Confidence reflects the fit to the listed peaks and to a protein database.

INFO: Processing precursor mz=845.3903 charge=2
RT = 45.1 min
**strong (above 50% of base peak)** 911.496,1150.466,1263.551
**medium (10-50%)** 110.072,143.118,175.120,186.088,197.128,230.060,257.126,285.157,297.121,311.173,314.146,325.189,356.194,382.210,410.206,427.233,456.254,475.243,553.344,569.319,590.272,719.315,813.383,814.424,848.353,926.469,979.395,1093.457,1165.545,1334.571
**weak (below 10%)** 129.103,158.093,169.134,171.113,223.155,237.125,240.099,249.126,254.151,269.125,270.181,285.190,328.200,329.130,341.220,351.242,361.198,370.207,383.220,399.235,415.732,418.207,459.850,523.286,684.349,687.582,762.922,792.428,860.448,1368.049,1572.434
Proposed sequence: GINAALGNMEEDNWR (secure, 99%)
Molecular formula: C70H108N22O25S; Mass error: +5.0 ppm; Intensity explained: 54%; Bond coverage: 13 of 14; Protein: Succinate dehydrogenase [ubiquinone] flavoprotein subunit, mitochondrial (SDHA, P31040); Residues: 106-120; Organism: Homo sapiens; Order not shown by the fragments: G1-I2
Identified fragments: 143.118 is a2, 158.093 is y1-NH3, 171.113 is b2, 175.120 is y1, 186.088 is internal NA, 257.126 is internal NAA, 285.157 is b3, 328.200 is a4, 356.194 is b4, 361.198 is y2, 399.235 is a5, 410.206 is b5-NH3, 427.233 is b5, 475.243 is y3, 523.286 is b6-NH3, 590.272 is y4, 719.315 is y5, 848.353 is y6, 979.395 is y7, 1093.457 is y8, 1150.466 is y9, 1263.551 is y10, 1334.571 is y11

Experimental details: Organism(s): Homo sapiens. Spectra were acquired by HCD fragmentation.